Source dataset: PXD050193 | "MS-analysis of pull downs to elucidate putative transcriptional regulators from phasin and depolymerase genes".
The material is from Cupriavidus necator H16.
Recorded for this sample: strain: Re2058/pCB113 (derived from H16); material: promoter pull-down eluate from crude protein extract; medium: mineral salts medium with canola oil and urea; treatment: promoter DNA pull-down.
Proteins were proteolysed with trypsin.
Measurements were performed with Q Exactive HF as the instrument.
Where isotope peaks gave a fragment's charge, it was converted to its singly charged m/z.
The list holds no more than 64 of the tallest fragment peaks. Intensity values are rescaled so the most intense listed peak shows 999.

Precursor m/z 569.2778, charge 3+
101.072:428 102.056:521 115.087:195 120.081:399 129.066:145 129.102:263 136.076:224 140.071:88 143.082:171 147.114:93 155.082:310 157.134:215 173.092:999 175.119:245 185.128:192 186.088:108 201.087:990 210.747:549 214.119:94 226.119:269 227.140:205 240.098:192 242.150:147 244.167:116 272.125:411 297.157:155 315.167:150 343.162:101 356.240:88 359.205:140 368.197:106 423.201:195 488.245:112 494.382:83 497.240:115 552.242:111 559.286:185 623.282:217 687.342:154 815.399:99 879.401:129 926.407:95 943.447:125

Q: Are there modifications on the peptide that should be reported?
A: Affirmative: oxidation on M15.

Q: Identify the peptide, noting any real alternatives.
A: AEAAATALQQQAETM[Oxidation]R
Confidence: very high, 99%

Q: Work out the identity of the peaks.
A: a2 = 173.09, b2 = 201.09, immonium E = 102.06, immonium Q = 101.07, b3 = 272.13, y1 = 175.12, y5 = 623.28, y3 = 423.20, y5-CH4SO = 559.29, y6-CH4SO = 687.34, a4 = 315.17, y3-CH4SO = 359.21, y7 = 879.40, b6-H2O = 497.24, y4-CH4SO = 488.25, y4 = 552.24, b4 = 343.16, y7-CH4SO = 815.40, int AAA = 214.12

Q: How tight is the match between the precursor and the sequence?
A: We calculate m/z 569.2773, so the error is +0.9 ppm.

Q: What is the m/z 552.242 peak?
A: The ion observed at m/z 552.242 is y4. It represents the last 4 residues (ETMR), charge 1+.

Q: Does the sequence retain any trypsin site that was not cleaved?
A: There are none.